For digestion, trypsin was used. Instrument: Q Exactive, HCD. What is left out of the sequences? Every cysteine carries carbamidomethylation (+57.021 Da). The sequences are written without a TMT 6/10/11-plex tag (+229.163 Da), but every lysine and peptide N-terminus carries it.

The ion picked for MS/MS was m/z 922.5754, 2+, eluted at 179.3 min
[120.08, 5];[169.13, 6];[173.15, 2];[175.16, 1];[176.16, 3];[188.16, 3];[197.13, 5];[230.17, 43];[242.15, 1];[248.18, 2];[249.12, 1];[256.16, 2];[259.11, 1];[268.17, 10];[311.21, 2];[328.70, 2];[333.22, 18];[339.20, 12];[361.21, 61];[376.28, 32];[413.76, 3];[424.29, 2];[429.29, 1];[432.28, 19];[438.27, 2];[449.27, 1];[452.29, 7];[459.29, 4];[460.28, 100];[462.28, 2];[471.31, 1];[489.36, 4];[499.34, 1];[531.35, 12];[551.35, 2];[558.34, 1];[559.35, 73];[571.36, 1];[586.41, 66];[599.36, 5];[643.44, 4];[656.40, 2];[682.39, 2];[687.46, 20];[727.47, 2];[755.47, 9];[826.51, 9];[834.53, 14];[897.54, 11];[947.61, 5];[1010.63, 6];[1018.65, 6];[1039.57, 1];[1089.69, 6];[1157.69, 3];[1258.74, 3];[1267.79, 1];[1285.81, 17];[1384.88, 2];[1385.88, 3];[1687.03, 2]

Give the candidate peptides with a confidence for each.
MVVPVAALFTPLK (99%)

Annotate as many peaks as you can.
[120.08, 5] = imm(F);[169.13, 6] = internal-VP-CO;[173.15, 2] = ?;[175.16, 1] = ?;[176.16, 3] = ?;[188.16, 3] = ?;[197.13, 5] = internal-VP;[230.17, 43] = cleaved tag;[242.15, 1] = internal-VAA;[248.18, 2] = ?;[249.12, 1] = internal-FT;[256.16, 2] = internal-AAL;[259.11, 1] = ?;[268.17, 10] = internal-PVA;[311.21, 2] = ?;[328.70, 2] = ?;[333.22, 18] = a1;[339.20, 12] = internal-PVAA;[361.21, 61] = b1;[376.28, 32] = y1;[413.76, 3] = ?;[424.29, 2] = ?;[429.29, 1] = ?;[432.28, 19] = a2;[438.27, 2] = ?;[449.27, 1] = ?;[452.29, 7] = internal-PVAAL;[459.29, 4] = ?;[460.28, 100] = b2;[462.28, 2] = ?;[471.31, 1] = ?;[489.36, 4] = y2;[499.34, 1] = ?;[531.35, 12] = a3;[551.35, 2] = ?;[558.34, 1] = ?;[559.35, 73] = b3;[571.36, 1] = ?;[586.41, 66] = y3;[599.36, 5] = internal-PVAALF;[643.44, 4] = ?;[656.40, 2] = b4;[682.39, 2] = ?;[687.46, 20] = y4;[727.47, 2] = a5;[755.47, 9] = b5;[826.51, 9] = b6;[834.53, 14] = y5;[897.54, 11] = b7;[947.61, 5] = y6;[1010.63, 6] = b8;[1018.65, 6] = y7;[1039.57, 1] = ?;[1089.69, 6] = y8;[1157.69, 3] = b9;[1258.74, 3] = b10;[1267.79, 1] = y10-H2O;[1285.81, 17] = y10;[1384.88, 2] = y11;[1385.88, 3] = y11 isotope;[1687.03, 2] = ?

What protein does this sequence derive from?
Protein transport protein Sec23A (SEC23A, Q15436), residues 34 to 46.

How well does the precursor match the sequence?
With a calculated m/z of 922.5778, the error comes to -2.6 ppm.

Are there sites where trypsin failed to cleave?
Zero.

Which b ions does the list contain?
b1, b2, b3, b4, b5, b6, b7, b8, b9 and b10.